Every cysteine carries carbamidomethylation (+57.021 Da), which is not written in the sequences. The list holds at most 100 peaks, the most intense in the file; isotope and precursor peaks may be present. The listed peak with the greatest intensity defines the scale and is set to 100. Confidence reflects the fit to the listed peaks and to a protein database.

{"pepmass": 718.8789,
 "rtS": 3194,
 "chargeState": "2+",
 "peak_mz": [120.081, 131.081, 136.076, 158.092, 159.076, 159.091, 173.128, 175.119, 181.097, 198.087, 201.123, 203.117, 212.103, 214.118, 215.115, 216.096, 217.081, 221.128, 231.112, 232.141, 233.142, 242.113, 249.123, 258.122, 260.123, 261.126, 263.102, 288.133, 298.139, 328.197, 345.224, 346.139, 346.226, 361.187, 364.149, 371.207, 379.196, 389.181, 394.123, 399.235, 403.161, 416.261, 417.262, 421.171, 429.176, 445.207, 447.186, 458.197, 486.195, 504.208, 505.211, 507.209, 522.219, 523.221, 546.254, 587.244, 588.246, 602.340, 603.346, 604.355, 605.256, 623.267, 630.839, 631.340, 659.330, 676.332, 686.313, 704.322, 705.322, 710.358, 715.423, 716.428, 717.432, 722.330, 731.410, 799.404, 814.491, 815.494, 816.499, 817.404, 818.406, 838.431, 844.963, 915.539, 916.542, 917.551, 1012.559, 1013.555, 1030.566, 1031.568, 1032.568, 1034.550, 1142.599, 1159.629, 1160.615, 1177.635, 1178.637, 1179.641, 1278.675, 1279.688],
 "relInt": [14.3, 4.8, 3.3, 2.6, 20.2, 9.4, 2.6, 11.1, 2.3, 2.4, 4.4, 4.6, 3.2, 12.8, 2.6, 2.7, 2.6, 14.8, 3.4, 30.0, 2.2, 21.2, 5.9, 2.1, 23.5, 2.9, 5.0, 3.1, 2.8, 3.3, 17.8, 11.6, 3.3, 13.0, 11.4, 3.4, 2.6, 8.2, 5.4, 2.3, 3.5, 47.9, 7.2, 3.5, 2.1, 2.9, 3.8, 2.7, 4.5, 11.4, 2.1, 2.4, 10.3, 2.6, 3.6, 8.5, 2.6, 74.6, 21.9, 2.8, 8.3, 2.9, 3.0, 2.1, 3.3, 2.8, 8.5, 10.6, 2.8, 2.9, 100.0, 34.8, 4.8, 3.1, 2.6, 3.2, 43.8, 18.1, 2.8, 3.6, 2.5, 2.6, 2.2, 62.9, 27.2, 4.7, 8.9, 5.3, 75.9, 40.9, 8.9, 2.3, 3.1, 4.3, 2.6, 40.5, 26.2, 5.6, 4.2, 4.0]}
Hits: {"TGTFDTVLWAIGR": "high"}
Mods: none; Elemental formula: C66H101N17O19; Matched intensity: 89%; Cleavages seen: 11 of 12; Protein's organism: Homo sapiens; Neutral mass: 1435.743 Da
Labelled peaks: y(6) = 715.423; y(9) = 1030.566; y(5) = 602.340; y(8) = 915.539; y(4) = 416.261; y(7) = 814.491; y(9) isotope = 1031.568; y(10) = 1177.635; y(6) isotope = 716.428; y(2) = 232.141; y(8) isotope = 916.542; y(10) isotope = 1178.637; b(3) = 260.123; y(5) isotope = 603.346; b(3)-H2O = 242.113; b(2) = 159.076; y(7) isotope = 815.494; y(3) = 345.224; internal TF-CO = 221.128; imm. F = 120.081; internal TFD-H2O = 346.139; internal TFD = 364.149; b(5)-H2O = 504.208; y(1) = 175.119; b(7)-H2O = 704.322; b(5) = 522.219; imm. W = 159.091; y(9)-H2O = 1012.559; y(9) 2nd isotope = 1032.568; b(6)-H2O = 605.256; b(4)-H2O = 389.181; y(4) isotope = 417.262; internal TF = 249.123; y(10) 2nd isotope = 1179.641; y(9)-H2O isotope = 1013.555; internal FD = 263.102; a(2) = 131.081; y(6) 2nd isotope = 717.432; y(8) 2nd isotope = 917.551; internal TV = 201.123; y(10)-H2O = 1159.629; y(11) = 1278.675; y(11) isotope = 1279.688; b(8)-H2O = 817.404; internal GTFD = 421.171; internal LWA = 371.207; internal TF-H2O = 231.112; y(3)-NH3 = 328.197; y(3) isotope = 346.226; b(7) = 722.330; y(11)-H2O++ = 630.839; b(3) isotope = 261.126; b(6) = 623.267; b(7)-H2O isotope = 705.322; y(5) 2nd isotope = 604.355; y(7) 2nd isotope = 816.499; internal DT = 217.081; internal TV-CO = 173.128; y(1)-NH3 = 158.092; b(5) isotope = 523.221; y(2)-NH3 = 215.115; y(10)-NH3 = 1160.615; b(8)-H2O isotope = 818.406; y(4)-NH3 = 399.235; y(2) isotope = 233.142; y(11)-H2O++ isotope = 631.340; b(5)-H2O isotope = 505.211; internal WA = 258.122

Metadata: Sample origin: Homo sapiens. These are HCD spectra.